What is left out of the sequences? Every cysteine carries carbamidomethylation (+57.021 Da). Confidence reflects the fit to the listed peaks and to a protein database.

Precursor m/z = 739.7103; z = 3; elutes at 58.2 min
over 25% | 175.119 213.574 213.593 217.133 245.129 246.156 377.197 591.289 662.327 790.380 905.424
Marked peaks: 175.12 -> y(1) +R; 377.20 -> y(3) +AM; 591.29 -> y(5) +VD; 662.33 -> y(6) +A; 790.38 -> y(8) +GA; 905.42 -> y(9) +D; 217.13 -> int(PF-CO); 245.13 -> int(PF)
Likeliest peptide: AVPFIGRGDKEAADGAAVDAMR (prob. 90%)
PTMs: none | Explained intensity: 78% | Bond coverage: 6 of 21 | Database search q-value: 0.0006 | Measured neutral mass: 2216.109 Da

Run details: The material is from Microbacterium sp. LEw-1055. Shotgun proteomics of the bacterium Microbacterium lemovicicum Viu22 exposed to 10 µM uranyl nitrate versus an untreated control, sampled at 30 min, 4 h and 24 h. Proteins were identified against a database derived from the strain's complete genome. Conditions of this sample: strain: Viu22. Digested with trypsin. Spectra were acquired on Q Exactive HF.